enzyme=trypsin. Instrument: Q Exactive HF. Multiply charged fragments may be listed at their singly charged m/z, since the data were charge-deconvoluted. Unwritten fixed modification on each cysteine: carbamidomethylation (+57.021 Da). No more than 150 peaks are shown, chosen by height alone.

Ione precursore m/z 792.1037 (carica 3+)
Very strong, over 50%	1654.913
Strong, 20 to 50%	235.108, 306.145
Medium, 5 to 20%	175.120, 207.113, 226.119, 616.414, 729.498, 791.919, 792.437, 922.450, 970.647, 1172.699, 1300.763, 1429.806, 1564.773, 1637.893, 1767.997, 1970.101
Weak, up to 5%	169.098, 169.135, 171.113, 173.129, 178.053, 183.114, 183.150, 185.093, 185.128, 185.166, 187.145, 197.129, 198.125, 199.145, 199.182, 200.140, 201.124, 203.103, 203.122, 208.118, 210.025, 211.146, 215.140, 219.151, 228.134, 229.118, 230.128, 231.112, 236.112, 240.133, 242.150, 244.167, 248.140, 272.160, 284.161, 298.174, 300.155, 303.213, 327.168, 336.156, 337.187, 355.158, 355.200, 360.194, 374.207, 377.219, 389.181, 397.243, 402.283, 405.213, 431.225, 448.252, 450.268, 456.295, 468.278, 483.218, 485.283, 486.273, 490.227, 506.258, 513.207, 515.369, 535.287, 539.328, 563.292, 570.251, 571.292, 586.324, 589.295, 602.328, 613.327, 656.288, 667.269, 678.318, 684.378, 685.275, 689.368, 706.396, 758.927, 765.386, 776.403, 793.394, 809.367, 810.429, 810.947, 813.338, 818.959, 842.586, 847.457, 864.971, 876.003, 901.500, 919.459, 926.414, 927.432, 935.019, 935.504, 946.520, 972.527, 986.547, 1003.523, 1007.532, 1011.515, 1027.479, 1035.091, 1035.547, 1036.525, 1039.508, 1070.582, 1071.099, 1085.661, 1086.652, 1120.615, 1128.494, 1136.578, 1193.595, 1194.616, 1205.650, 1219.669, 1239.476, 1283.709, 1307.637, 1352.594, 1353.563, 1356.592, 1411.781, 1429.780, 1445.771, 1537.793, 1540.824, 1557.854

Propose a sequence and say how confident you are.
AYAVTTLPQEQSDQILTLVKR (confidence 99%)

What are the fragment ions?
int(AV) (171.11), int(VT-CO) (173.13), y1 (175.12), int(VT-H2O) (183.11), int(LP-CO) (183.15), int(TT-H2O) (185.09), int(TL-CO) (187.15), int(TL-H2O) (197.13), int(PQ-CO) (198.13), int(VT) (201.12), int(TT) (203.10), a2 (207.11), a2 isotope (208.12), int(LP) (211.15), int(TL) (215.14), int(PQ) (226.12), b2 (235.11), b2 isotope (236.11), int(QI) (242.15), int(AVT) (272.16), y2 (303.21), b3 (306.15), a4 (377.22), y3 (402.28), b4 (405.21), int(PQEQ) (483.22), b5 (506.26), y4 (515.37), int(PQEQS) (570.25), b6-H2O (589.30), y5 (616.41), int(PQEQSD) (685.28), y12-H2O^2 (706.40), y6 (729.50), y14-H2O^2 (818.96), y7 (842.59), y15-NH3^2 (876.00), y16^2 (935.02), y8 (970.65), y18^2 (1035.09), y9 (1085.66), y10 (1172.70), y11-NH3 (1283.71), y11 (1300.76), y12-H2O (1411.78), y12 (1429.81), y13-NH3 (1540.82), y13 (1557.85), y14-NH3 (1637.89), y14 (1654.91), y15 (1768.00), y17 (1970.10)

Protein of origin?
Protein SLA2 (SLA2, P33338, Saccharomyces cerevisiae), residues 662 to 682.